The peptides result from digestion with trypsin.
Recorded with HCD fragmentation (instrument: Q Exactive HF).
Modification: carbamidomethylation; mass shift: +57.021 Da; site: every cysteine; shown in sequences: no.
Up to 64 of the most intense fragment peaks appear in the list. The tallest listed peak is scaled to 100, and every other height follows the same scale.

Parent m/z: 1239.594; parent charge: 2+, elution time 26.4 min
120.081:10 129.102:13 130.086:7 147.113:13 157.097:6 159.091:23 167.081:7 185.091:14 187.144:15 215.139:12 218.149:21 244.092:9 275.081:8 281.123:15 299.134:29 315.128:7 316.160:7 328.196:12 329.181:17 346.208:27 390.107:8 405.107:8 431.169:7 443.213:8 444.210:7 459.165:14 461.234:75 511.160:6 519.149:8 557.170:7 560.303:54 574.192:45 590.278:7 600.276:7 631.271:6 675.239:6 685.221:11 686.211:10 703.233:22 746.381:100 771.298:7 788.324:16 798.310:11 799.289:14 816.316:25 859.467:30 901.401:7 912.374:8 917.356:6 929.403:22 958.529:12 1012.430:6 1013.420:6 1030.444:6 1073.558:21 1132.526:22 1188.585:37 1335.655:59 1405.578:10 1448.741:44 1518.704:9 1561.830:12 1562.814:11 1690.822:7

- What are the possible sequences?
  1) LTPSNCDELLFDDVIWVDQAK - confident

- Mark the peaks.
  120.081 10 imm F
129.102 13 y1-H2O
130.086 7 y1-NH3
147.113 13 y1
157.097 6 internal PS-CO
159.091 23 imm W
167.081 7 internal PS-H2O
185.091 14 internal PS
187.144 15 a2
215.139 12 b2
218.149 21 y2
244.092 9 internal DQ
275.081 8 internal NC
281.123 15 internal PSN-H2O
299.134 29 internal PSN
315.128 7 internal DQA
316.160 7 none
328.196 12 y3-H2O
329.181 17 y3-NH3
346.208 27 y3
390.107 8 internal NCD
405.107 8 internal CDE
431.169 7 none
443.213 8 internal DDVI
444.210 7 y4-NH3
459.165 14 internal PSNC
461.234 75 y4
511.160 6 none
519.149 8 internal NCDE
557.170 7 none
560.303 54 y5
574.192 45 internal PSNCD
590.278 7 none
600.276 7 none
631.271 6 none
675.239 6 none
685.221 11 none
686.211 10 none
703.233 22 internal PSNCDE
746.381 100 y6
771.298 7 b7-NH3
788.324 16 b7
798.310 11 none
799.289 14 none
816.316 25 none
859.467 30 y7
901.401 7 none
912.374 8 none
917.356 6 b8
929.403 22 none
958.529 12 y8
1012.430 6 b9-H2O
1013.420 6 b9-NH3
1030.444 6 b9
1073.558 21 y9
1132.526 22 y19++
1188.585 37 y10
1335.655 59 y11
1405.578 10 none
1448.741 44 y12
1518.704 9 none
1561.830 12 y13
1562.814 11 none
1690.822 7 none

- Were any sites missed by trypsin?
  None present.

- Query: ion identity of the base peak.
  The ion observed at m/z 746.381 is y6. It represents the last 6 residues (WVDQAK), charge 1+.

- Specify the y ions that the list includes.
  y1, y2, y3, y4, y5, y6, y7, y8, y9, y10, y11, y12, y13 and y19.